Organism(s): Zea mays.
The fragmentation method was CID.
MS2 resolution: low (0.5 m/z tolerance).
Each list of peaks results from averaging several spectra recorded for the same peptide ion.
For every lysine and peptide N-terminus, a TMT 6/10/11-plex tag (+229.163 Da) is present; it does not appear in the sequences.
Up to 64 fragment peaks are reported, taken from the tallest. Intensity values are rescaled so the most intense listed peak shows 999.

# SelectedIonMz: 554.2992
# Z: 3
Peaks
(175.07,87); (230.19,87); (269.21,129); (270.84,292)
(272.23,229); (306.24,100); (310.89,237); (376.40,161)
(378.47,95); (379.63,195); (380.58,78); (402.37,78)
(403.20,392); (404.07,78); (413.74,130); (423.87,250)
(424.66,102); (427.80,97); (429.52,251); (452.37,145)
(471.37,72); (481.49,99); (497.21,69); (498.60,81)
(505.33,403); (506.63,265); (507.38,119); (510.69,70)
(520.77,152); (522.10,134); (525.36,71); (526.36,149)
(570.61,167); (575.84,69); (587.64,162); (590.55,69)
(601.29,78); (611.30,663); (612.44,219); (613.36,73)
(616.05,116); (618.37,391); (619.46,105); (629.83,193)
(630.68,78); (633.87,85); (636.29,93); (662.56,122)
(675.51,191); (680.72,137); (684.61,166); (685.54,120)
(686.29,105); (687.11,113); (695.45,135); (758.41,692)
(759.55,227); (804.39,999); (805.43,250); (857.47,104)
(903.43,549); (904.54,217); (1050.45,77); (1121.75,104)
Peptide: FQIGEVFAHMPR 0.99
PTMs: only the fixed ones; Molecular formula: C74[13C]4H118N19[15N]O18S; Theoretical neutral mass: 1659.8758 Da; Intensity explained: 60%; Bond coverage: 10 of 11
Interpreted peaks: {"y1": 175.07, "y2": 272.23, "y3": 403.20, "y4^2+": 270.84, "y5": 611.30, "y5^2+": 306.24, "y6": 758.41, "y6^2+": 379.63, "y7": 857.47, "b2": 505.33, "b3": 618.37, "b4": 675.51, "b5": 804.39, "b6": 903.43, "b6^2+": 452.37, "b7": 1050.45, "b8": 1121.75, "b9^2+": 629.83, "b10^2+": 695.45, "b3-17": 601.29, "y3 isotope": 404.07, "y5 isotope": 612.44, "b3 isotope": 619.46, "y6 isotope": 759.55, "b5 isotope": 805.43, "b6 isotope": 904.54}